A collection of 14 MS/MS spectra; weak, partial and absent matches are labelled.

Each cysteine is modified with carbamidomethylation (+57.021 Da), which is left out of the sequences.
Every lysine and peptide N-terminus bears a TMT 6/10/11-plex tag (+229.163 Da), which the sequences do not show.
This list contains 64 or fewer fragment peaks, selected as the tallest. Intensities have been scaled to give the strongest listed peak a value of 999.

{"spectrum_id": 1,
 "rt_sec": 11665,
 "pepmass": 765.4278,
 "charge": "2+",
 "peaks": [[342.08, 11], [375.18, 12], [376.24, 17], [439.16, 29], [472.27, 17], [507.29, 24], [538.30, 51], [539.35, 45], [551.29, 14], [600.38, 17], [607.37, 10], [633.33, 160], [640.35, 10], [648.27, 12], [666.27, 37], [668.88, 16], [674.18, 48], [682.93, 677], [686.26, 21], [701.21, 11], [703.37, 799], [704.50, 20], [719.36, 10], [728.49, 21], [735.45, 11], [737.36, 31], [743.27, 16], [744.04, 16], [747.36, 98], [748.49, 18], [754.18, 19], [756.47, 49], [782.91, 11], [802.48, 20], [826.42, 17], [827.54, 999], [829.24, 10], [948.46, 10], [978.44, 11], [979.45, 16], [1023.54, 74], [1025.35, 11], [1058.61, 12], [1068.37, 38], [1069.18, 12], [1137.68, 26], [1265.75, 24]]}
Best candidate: LEQQVPVNQVF (0.99)
Mods: only the fixed ones | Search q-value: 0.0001 | Order taken from the database: L1-Q4, P6-V7, V10-F11
Peak annotations: 827.54 b5 | 703.37 y6 | 1023.54 b7 | 756.47 precursor-H2O^2+ | 1137.68 b8 | 507.29 y4 | 1265.75 b9 | 686.26 y6-NH3 | 728.49 b4 | 704.50 y6 M+1

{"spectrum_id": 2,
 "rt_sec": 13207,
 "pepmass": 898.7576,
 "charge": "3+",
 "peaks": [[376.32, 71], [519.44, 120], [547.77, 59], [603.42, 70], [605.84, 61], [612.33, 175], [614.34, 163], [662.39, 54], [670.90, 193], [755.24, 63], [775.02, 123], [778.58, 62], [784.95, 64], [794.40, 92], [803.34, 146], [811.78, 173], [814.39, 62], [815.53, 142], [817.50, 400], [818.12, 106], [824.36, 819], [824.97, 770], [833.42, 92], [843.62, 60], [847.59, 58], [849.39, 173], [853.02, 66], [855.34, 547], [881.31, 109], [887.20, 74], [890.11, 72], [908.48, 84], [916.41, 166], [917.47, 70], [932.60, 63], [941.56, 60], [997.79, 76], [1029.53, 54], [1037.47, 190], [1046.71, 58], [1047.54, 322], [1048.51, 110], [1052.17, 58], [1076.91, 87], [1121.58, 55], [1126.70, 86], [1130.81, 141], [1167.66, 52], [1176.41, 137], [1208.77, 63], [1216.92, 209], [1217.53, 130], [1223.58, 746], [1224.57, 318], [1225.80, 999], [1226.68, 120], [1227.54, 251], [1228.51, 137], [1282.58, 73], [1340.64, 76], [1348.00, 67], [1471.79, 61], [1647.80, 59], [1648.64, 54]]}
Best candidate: YTNWNEGEPNNVGSGENCVVLL (0.90)
Mods: only the fixed ones | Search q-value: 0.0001 | Order taken from the database: Y1-W4, G7-E8, P9-N11, S14-N17
Peak annotations: 1225.80 b20^2+ | 824.36 b12^2+ | 1223.58 b8 | 1047.54 y10 | 1224.57 b8 M+1 | 1037.47 b6 | 612.33 b8^2+ | 916.41 b15-H2O^2+ or b15-NH3^2+ | 815.53 b12-H2O^2+ | 1176.41 b19^2+ | 775.02 b11^2+ | 519.44 b6^2+ | 1048.51 y10 M+1 | 794.40 b4 | 1126.70 b18^2+ | 908.48 b5 | 603.42 y5 | 853.02 b13^2+ | 1471.79 y14 | 1647.80 b12 | 1046.71 b17^2+ | 1029.53 y10-H2O | 1648.64 b12 M+1

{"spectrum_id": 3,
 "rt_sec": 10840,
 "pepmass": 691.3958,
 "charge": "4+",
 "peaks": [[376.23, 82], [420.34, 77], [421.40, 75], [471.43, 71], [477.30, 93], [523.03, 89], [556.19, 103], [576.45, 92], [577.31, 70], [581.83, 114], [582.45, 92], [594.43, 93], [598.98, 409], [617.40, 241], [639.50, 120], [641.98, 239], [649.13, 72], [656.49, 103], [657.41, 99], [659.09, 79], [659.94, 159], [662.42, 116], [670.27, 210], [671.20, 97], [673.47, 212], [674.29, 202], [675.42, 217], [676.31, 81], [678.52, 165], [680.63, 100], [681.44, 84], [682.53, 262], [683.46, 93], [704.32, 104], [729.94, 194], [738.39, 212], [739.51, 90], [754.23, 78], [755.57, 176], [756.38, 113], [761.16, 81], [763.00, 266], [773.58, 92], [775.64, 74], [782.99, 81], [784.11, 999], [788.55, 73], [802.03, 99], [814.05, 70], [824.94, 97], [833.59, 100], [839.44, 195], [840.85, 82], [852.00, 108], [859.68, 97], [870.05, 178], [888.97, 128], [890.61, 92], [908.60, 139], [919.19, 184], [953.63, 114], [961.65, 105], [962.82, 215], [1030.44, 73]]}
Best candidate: IS(-18.01)VAGVTSGNVGYLAHAIHQVTK (0.75) / ISVAGVT(-18.01)SGNVGYLAHAIHQVTK (0.05)
Same sequence; the site is what is uncertain.
Peak annotations (first sequence): 784.11 y12^2+ | 598.98 b11^2+ | 962.82 y16^2+ | 738.39 b6 | 839.44 b7 | 919.19 y15^2+ | 755.57 y11^2+ | 961.65 b18^2+ | 704.32 y4 | 833.59 y13^2+ | 477.30 y2 | 576.45 y3 | 890.61 y14^2+ | 582.45 b4 | 739.51 b6 M+1 | 376.23 y1 | 420.34 b7^2+ | 1030.44 b19^2+

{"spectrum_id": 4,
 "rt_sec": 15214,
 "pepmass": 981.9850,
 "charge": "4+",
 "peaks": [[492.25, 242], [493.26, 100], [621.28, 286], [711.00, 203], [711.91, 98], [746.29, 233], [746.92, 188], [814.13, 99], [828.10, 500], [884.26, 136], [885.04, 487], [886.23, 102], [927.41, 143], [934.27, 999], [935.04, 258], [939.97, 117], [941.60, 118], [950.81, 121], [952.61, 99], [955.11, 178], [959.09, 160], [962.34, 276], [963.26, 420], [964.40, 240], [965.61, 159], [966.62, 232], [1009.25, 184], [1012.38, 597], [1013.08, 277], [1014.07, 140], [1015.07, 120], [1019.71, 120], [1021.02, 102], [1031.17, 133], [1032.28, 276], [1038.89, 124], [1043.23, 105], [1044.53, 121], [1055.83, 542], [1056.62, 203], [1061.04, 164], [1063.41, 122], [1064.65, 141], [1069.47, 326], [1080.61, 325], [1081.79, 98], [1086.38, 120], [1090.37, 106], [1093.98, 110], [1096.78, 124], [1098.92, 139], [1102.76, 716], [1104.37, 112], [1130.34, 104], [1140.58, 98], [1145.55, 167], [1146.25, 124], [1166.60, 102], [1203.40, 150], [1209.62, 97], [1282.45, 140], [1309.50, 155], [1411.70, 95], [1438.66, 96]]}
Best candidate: ALCGFTEAAAQAAYLVGVSDPNSQAGQQGLVEPTQF (0.60)
Peak annotations: 934.27 b16^2+ | 1012.38 b18^2+ | 1055.83 b19^2+ | 828.10 b14^2+ | 621.28 y5 | 492.25 y4 | 1203.40 y11 | 493.26 y4 M+1

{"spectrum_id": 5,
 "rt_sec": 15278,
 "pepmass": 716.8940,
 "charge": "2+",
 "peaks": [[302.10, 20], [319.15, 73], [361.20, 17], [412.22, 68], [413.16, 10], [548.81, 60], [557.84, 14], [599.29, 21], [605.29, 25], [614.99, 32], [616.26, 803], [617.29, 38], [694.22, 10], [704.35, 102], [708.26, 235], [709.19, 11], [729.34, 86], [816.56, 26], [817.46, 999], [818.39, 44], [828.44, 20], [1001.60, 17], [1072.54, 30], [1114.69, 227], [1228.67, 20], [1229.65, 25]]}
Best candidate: MPFVIPSINW (0.99)
Mods: only the fixed ones | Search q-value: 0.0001 | Order taken from the database: P2-F3, P6-S7
Peak annotations: 817.46 b5 | 616.26 y5 | 1114.69 b8 | 704.35 b4 | 729.34 y6 | 319.15 y2 | 818.39 b5 M+1 | 617.29 y5 M+1 | 1072.54 y9 | 605.29 b3 | 599.29 y5-NH3 | 302.10 y2-NH3 | 828.44 y7 | 1228.67 b9 | 1001.60 b7 | 361.20 b1

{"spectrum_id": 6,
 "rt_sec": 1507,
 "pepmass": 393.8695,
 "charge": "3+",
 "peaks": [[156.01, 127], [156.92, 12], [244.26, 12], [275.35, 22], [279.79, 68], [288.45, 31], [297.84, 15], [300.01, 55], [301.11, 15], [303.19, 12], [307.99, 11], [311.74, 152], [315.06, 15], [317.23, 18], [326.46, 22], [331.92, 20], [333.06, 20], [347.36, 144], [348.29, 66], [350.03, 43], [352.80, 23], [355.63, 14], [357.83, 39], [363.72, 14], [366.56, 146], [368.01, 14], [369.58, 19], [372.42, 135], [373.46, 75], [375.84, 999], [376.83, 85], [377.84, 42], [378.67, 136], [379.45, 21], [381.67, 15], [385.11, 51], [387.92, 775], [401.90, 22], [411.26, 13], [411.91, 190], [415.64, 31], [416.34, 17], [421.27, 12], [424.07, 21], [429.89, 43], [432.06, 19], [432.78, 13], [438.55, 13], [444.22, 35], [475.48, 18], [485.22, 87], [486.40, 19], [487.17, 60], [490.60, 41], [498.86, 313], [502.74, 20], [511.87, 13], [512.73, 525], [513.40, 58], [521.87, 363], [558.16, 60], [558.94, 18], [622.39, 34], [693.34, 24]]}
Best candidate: SPAHAHGHH (0.99)
Mods: only the fixed ones | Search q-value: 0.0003 | Order taken from the database: S1-A3
Peak annotations: 387.92 precursor-H2O^3+ | 512.73 b8^2+ | 311.74 b4^2+ | 347.36 b5^2+ | 156.01 y1 | 485.22 b3 | 279.79 y5^2+ | 487.17 y4 | 558.16 y5 | 350.03 y3 | 444.22 b7^2+ | 622.39 b4 | 415.64 b6^2+ | 693.34 b5 | 486.40 b3 M+1

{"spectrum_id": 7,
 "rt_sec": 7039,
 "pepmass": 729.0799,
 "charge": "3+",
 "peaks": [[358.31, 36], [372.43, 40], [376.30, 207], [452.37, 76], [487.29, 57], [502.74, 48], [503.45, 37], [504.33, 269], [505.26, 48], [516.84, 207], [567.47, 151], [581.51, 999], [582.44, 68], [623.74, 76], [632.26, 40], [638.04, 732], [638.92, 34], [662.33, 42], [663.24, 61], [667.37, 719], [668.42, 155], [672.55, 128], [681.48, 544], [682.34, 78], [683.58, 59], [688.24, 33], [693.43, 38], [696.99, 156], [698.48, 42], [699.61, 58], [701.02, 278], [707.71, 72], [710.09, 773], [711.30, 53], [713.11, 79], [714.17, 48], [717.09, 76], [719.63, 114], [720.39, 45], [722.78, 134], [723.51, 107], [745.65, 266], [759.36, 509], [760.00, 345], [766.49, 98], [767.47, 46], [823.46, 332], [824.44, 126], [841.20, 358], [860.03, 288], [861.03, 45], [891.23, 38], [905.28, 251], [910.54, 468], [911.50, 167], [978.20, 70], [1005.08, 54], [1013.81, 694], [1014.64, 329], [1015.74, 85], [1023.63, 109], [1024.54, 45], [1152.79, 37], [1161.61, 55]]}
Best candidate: KGVCEEISGVYQK picked at isotope +1 (0.99)
Mods: only the fixed ones | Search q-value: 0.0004 | Order taken from the database: K1-V3
Peak annotations: 581.51 b6^2+ | 710.09 b9^2+ | 638.04 b7^2+ | 667.37 y3 | 681.48 b8^2+ | 759.36 b10^2+ | 910.54 y6 | 841.20 b11^2+ | 823.46 y5 | 701.02 b9-H2O^2+ | 504.33 y2 | 905.28 b12^2+ | 376.30 y1 | 516.84 b5^2+ | 911.50 y6 M+1 | 668.42 y3 M+1 | 722.78 precursor-H2O^3+ | 672.55 b8-H2O^2+ | 824.44 y5 M+1 | 1023.63 y7 | 766.49 y4 | 452.37 b4^2+ | 487.29 y2-NH3 | 1161.61 b6 | 505.26 y2 M+1 | 767.47 y4 M+1 | 1024.54 y7 M+1 | 372.43 b3^2+ | 1152.79 y8 | 358.31 y1-H2O

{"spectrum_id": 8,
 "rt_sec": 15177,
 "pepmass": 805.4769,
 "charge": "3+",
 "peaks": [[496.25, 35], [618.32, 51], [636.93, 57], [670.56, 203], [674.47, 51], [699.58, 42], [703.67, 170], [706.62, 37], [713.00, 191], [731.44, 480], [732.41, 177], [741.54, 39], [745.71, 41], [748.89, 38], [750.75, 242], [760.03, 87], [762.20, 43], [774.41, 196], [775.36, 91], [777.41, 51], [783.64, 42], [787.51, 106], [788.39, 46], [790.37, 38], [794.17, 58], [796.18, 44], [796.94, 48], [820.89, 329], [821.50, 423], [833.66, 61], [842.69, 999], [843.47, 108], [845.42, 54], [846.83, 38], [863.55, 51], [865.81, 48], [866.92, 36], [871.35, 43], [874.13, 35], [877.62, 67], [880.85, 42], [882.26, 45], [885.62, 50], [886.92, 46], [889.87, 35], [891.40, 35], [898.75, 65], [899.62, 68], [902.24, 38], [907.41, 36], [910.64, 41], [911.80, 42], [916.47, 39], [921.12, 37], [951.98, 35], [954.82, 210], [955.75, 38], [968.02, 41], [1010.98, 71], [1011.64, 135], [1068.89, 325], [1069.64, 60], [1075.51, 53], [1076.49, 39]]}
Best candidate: GALFLPPGKGPFPGIIDLF (0.99)
Mods: only the fixed ones | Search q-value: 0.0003 | Order taken from the database: G1-F4, P6-K9, G10-F12, P13-I15, I16-D17, L18-F19
Peak annotations: 842.69 y14^2+ | 731.44 b5 | 820.89 b12^2+ | 1068.89 b17^2+ | 954.82 b15^2+ | 670.56 b9^2+ | 774.41 y7 | 732.41 b5 M+1 | 775.36 y7 M+1 | 1075.51 y10 | 618.32 b4 | 1076.49 y10 M+1

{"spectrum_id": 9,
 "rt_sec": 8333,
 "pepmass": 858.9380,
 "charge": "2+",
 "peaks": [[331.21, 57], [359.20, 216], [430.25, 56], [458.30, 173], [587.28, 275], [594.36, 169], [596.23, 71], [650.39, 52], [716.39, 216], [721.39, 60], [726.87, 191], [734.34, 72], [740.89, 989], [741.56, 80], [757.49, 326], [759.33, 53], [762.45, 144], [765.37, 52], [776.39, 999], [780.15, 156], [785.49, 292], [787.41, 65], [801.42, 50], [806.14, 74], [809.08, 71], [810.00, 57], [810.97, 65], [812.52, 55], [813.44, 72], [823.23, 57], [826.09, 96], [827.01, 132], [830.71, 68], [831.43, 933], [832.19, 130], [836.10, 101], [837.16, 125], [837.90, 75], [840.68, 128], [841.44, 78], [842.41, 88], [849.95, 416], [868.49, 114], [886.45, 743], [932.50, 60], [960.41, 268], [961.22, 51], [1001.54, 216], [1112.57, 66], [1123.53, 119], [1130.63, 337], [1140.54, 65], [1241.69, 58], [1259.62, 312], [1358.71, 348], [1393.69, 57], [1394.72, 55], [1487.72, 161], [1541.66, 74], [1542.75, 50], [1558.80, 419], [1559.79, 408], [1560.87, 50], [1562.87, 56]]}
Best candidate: EVEEDEYKAF (0.99)
Mods: only the fixed ones | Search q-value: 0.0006 | Order taken from the database: none
Peak annotations: 776.39 b9^2+ | 740.89 b8^2+ | 831.43 b5 | 886.45 y5 | 849.95 precursor-H2O^2+ | 1358.71 y9 | 1130.63 y7 | 757.49 y4 | 1259.62 y8 | 587.28 b3 | 960.41 b6 | 359.20 b1 | 1001.54 y6 | 716.39 b4 | 458.30 b2 | 594.36 y3 | 1123.53 b7 | 868.49 y5-H2O | 813.44 b5-H2O | 1112.57 y7-H2O | 932.50 a6 | 1241.69 y8-H2O | 331.21 a1 | 430.25 a2 | 961.22 b6 M+1

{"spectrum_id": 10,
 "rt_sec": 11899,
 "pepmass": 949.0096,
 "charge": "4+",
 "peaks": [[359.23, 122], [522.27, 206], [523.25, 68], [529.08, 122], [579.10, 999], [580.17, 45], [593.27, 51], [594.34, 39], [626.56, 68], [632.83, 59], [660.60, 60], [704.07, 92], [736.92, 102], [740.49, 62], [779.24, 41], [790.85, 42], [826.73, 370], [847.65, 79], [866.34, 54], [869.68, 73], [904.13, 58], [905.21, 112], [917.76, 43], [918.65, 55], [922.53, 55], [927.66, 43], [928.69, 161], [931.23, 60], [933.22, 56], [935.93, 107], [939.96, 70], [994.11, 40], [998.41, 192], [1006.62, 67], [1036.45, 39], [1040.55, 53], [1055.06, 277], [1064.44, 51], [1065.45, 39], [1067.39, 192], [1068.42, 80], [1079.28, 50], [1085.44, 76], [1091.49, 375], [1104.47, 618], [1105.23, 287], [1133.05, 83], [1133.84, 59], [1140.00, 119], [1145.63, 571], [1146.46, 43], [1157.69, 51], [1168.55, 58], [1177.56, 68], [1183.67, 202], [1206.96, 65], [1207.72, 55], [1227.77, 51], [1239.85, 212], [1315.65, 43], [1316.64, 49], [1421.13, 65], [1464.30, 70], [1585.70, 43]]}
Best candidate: AALSAGKVPPETIDSVIVGNVM(+15.99)QSSSDAAYLAR picked at isotope +1 (0.80)
Peak annotations: 579.10 b8^2+ | 1104.47 b18^2+ | 1055.06 b17^2+ | 522.27 y4 | 998.41 b16^2+ | 359.23 y3 | 905.21 b14^2+ | 1133.05 b19^2+ | 847.65 b13^2+ | 523.25 y4 M+1 | 740.49 b11^2+ | 1168.55 y11 | 866.34 y8 | 593.27 y5 | 1315.65 y12 | 1585.70 y15 | 779.24 y7

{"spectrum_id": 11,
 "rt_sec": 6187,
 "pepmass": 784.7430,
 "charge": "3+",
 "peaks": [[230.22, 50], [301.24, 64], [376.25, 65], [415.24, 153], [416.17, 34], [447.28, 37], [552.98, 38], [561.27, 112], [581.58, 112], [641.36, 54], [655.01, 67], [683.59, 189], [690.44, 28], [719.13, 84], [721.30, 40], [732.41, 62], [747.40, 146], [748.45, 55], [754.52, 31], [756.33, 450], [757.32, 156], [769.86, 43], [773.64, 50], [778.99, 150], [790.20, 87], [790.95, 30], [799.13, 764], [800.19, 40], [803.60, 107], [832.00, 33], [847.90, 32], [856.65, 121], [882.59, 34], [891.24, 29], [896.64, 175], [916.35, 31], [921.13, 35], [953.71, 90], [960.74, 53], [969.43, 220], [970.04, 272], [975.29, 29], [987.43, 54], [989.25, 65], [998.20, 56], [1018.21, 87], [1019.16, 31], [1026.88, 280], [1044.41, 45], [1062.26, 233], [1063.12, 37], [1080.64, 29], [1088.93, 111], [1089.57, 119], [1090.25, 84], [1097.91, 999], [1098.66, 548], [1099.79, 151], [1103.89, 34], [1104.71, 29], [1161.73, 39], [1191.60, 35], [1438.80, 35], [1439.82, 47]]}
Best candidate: ANPEDCAGFGKGENAK (0.99)
Mods: only the fixed ones | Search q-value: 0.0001 | Order taken from the database: none
Peak annotations: 799.13 y11^2+ | 756.33 b5 | 1026.88 y15^2+ | 969.43 y14^2+ or b7-H2O | 683.59 y9^2+ | 896.64 b13^2+ | 757.32 b5 M+1 | 415.24 b2 | 778.99 precursor-H2O^3+ | 747.40 y5 | 856.65 y12^2+ | 561.27 y3 | 581.58 y7^2+ | 803.60 b11^2+ | 953.71 b14^2+ | 719.13 y10^2+ | 655.01 y8^2+ | 989.25 b15^2+ | 376.25 y1 | 301.24 b1 | 748.45 y5 M+1 | 987.43 b7 | 641.36 b4 | 1044.41 b8 | 1161.73 y7 | 552.98 y6^2+ | 447.28 y2 | 921.13 y13^2+ | 1191.60 b9 | 416.17 b2 M+1 | 832.00 b12^2+ | 916.35 b6 | 690.44 y4

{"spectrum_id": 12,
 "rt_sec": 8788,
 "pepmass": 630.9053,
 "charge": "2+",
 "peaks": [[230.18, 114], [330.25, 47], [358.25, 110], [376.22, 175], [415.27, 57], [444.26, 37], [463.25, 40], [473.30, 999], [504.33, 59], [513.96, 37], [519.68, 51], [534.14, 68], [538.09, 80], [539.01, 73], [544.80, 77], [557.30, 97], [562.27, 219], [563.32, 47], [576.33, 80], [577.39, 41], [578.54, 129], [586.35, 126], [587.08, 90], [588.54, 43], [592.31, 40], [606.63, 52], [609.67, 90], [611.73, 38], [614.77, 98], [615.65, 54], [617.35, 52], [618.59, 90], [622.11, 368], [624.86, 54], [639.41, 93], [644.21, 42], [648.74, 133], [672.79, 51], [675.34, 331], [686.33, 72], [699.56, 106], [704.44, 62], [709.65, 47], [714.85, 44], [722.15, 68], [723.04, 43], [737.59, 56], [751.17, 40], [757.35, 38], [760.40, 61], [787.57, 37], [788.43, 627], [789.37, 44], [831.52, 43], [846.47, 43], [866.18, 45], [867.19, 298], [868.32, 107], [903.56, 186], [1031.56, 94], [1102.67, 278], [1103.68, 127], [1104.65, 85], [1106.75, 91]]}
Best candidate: QGFLIPK (0.99)
Mods: only the fixed ones | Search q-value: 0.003 | Order taken from the database: none
Peak annotations: 473.30 y2 | 788.43 b5 | 622.11 precursor-H2O^2+ | 675.34 b4 | 562.27 b3 | 903.56 y6 | 376.22 y1 | 586.35 y3 | 358.25 b1 or y1-H2O | 699.56 y4 | 760.40 a5 | 415.27 b2 | 330.25 a1 | 563.32 b3 M+1 | 789.37 b5 M+1 | 846.47 y5

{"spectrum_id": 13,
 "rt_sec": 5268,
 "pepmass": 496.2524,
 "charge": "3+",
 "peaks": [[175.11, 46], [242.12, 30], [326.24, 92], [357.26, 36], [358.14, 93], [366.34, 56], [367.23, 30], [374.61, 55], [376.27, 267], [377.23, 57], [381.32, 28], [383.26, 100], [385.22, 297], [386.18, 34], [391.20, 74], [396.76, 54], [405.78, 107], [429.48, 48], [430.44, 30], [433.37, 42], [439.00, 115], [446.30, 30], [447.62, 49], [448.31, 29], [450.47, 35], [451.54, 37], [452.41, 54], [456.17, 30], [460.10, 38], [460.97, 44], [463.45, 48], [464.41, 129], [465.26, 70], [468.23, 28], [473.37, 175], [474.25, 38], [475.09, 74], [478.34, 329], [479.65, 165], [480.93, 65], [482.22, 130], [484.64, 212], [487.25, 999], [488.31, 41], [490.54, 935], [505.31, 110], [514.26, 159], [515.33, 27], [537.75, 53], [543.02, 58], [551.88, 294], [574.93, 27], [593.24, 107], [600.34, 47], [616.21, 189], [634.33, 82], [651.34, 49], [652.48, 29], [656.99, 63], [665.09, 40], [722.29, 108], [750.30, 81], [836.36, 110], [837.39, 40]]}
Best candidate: FSEENHEPLR (0.99)
Mods: only the fixed ones | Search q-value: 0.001 | Order taken from the database: F1-E3
Peak annotations: 487.25 b6^2+ | 490.54 precursor-H2O^3+ | 478.34 b6-H2O^2+ | 385.22 y3 | 551.88 b7^2+ | 514.26 y4 | 836.36 b5 | 722.29 b4 | 593.24 b3 | 383.26 y6^2+ | 326.24 y5^2+ | 634.33 y5-NH3 | 651.34 y5 | 600.34 b8^2+ | 175.11 y1 | 837.39 b5 M+1 | 386.18 y3 M+1 | 515.33 y4 M+1

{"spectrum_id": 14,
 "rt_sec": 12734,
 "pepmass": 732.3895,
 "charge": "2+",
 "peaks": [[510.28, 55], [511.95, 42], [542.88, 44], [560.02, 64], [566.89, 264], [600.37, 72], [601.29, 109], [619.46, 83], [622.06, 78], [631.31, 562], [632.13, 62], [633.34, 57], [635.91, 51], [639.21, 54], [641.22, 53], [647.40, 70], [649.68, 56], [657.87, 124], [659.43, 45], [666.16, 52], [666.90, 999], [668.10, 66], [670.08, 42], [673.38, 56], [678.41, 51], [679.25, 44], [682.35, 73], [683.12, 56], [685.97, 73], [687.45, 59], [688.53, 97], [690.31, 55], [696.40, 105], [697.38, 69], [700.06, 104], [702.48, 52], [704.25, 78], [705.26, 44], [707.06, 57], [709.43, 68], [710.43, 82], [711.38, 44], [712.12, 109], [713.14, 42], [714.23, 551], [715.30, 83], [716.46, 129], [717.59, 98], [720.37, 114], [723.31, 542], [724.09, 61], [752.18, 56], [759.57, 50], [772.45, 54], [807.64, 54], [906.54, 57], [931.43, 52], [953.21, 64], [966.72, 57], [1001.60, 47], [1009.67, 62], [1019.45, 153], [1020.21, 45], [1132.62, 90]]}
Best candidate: DGSASGTTLLEAL (0.90)
Mods: only the fixed ones | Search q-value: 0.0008 | Order taken from the database: D1-S5, E11-L13
Peak annotations: 723.31 precursor-H2O^2+ | 1019.45 b9 | 1132.62 b10 | 619.46 a5 | 704.25 b6 | 647.40 b5 | 906.54 b8 | 659.43 y6 | 705.26 b6 M+1

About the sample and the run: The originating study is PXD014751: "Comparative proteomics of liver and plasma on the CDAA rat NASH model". The sample was sourced from Rattus norvegicus. The sample: strain: Han Wistar (RjHan:WI); time: 12 weeks on diet; diet: CDAA and CSAA animals mixed in one TMT plex. Proteins were proteolysed with trypsin. The peptide ions were fragmented by CID; the mass spectrometer was Orbitrap Fusion Lumos. Low-resolution MS/MS; allow 0.5 m/z on fragment masses.